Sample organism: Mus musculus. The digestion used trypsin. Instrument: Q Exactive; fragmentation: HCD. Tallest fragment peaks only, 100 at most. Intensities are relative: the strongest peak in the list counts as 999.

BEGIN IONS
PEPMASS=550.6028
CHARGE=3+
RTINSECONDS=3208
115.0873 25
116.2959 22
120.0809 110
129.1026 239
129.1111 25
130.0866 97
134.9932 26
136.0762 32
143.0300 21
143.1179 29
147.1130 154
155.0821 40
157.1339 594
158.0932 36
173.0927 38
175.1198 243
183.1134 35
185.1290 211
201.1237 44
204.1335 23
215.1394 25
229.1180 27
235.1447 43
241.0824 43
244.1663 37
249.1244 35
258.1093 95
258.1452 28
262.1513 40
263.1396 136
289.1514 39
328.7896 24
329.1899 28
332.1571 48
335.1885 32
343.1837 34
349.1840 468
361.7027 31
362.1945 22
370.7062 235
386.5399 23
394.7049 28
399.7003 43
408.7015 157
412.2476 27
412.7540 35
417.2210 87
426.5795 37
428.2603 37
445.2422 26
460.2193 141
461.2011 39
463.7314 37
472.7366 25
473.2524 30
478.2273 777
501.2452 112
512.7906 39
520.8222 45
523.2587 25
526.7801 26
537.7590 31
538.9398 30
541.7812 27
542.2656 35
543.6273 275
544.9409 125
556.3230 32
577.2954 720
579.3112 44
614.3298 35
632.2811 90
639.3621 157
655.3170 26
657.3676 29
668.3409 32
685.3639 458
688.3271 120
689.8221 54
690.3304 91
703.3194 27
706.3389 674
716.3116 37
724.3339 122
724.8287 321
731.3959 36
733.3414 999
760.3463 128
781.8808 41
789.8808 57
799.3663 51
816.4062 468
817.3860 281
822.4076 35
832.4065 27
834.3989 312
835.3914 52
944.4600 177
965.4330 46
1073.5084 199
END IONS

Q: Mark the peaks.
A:
175.12,y1
262.15,y2
349.18,y3
478.23,y4
577.30,y5
289.15,y5^2
706.34,y6
834.40,y7
965.43,y8
689.82,y11^2
733.34,y12^2
789.88,y13^2
185.13,b2
428.26,b4
556.32,b5
685.36,b6
343.18,b6^2
816.41,b7
408.70,b7^2
944.46,b8
472.74,b8^2
1073.51,b9
158.09,y1-NH3
332.16,y3-NH3
460.22,y4-H2O
461.20,y4-NH3
688.33,y6-H2O
724.33,y12-H2O^2
724.83,y12-NH3^2
668.34,b6-NH3
399.70,b7-H2O^2
463.73,b8-H2O^2
157.13,a2
244.17,a3
657.37,a6
183.11,LS-H2O internal
201.12,LS internal
229.12,EV internal
258.11,QE internal
501.25,SRQE internal

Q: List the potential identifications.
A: ALSRQEMQEVQ(deam)SSR
Certainty: 0.99
Also possible: -

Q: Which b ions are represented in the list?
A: b2, b4, b5, b6, b7, b8 and b9.

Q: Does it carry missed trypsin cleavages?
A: Yes, 1; the enzyme did not cut after R4.

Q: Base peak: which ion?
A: m/z 733.3414 is labelled y12^2, which refers to the last 12 residues (SRQEMQEVQSSR), charge 2+.